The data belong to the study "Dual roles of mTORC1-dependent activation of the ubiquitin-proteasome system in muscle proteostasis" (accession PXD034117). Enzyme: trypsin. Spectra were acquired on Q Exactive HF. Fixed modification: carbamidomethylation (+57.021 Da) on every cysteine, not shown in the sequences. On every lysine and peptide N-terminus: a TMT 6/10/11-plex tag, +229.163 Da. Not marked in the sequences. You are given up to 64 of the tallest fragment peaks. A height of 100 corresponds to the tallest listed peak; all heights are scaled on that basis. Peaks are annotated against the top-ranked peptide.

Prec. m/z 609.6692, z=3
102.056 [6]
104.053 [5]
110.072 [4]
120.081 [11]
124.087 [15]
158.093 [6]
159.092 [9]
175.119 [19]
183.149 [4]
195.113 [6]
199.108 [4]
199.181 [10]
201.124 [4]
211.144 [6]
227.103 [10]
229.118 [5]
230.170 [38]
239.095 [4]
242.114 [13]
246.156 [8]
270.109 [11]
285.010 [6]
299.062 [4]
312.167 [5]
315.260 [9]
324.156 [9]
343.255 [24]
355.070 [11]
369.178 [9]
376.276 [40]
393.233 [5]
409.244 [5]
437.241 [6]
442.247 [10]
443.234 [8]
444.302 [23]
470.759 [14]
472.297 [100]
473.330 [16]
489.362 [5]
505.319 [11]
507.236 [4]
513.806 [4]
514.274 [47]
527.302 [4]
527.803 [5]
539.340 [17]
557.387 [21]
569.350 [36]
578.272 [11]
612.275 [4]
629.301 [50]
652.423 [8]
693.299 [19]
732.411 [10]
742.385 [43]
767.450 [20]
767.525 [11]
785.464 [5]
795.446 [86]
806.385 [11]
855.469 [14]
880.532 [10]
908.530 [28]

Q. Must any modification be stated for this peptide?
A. Yes. Reportable: oxidation on M12.

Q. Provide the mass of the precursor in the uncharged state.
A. The neutral mass is 1825.986 Da, from (m/z − 1.00728) × 3.

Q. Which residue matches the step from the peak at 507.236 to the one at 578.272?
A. It works out to 71.036, which fits alanine (A) (residue mass 71.037).

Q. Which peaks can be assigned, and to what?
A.
| m/z | ion |
|---|---|
| 175.119 | y1+ +R |
| 246.156 | y2+ +A |
| 507.236 | y4+ +NM(ox) |
| 578.272 | y5+ +A |
| 693.299 | y6+ +D |
| 806.385 | y7+ +L |
| 343.255 | b1+ +L |
| 472.297 | b2+ +E |
| 569.350 | b3+ +P |
| 795.446 | b5+ +PE |
| 908.530 | b6+ +L |
| 158.093 | y1-NH3+ |
| 443.234 | y4-CH4SO+ |
| 514.274 | y5-CH4SO+ |
| 629.301 | y6-CH4SO+ |
| 742.385 | y7-CH4SO+ |
| 855.469 | y8-CH4SO+ |
| 315.260 | a1+ |
| 444.302 | a2+ |
| 767.450 | a5+ |
| 880.532 | a6+ |
| 324.156 | int(EPP) |
| 437.241 | int(PPEL) |
| 102.056 | immonium E |
| 104.053 | immonium M |
| 230.170 | tag ion |

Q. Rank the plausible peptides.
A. LEPPELILDANM(ox)AR
Match probability: 99%

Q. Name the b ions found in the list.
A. b1, b2, b3, b5 and b6.